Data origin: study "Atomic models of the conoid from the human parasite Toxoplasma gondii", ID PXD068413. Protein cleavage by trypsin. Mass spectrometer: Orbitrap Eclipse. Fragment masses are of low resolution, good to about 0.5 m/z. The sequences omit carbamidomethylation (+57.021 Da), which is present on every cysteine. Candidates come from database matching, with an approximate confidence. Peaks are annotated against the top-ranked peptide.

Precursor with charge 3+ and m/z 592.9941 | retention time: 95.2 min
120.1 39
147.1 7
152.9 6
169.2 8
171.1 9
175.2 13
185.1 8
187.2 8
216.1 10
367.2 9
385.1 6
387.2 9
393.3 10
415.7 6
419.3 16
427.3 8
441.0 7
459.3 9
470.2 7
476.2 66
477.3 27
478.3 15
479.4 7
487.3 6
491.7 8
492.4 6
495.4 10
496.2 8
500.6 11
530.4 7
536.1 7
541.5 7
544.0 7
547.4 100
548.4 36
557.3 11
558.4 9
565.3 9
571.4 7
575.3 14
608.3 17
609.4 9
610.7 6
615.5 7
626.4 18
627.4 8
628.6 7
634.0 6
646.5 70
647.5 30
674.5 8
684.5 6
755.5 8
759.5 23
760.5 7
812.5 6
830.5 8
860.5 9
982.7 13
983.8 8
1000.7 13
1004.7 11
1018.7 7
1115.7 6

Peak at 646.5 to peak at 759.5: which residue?
The gap is 113.0, which matches leucine or isoleucine (L/I), residue mass 113.1.

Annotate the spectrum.
175.2 = y1; 419.3 = y3; 476.2 = y4; 547.4 = y5; 646.5 = y6; 759.5 = y7; 860.5 = y8; 1004.7 = y10; 216.1 = b2; 626.4 = b6; 387.2 = b7²⁺; 830.5 = b8; 415.7 = b8²⁺; 1018.7 = b10; 674.5 = y13-H2O²⁺; 495.4 = b5-H2O; 608.3 = b6-H2O; 755.5 = b7-H2O; 812.5 = b8-H2O; 557.3 = b11-H2O²⁺; 459.3 = b9²⁺ or y4-NH3; 120.1 = immonium F; 477.3 = y4 isotope; 548.4 = y5 isotope; 627.4 = b6 isotope; 647.5 = y6 isotope; 760.5 = y7 isotope

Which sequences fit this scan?
  QSPVTLFGSTLVAGPFR - very strong

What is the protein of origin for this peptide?
Uncharacterized protein (TGME49_272000, S8GJ76), residues 1224 to 1240.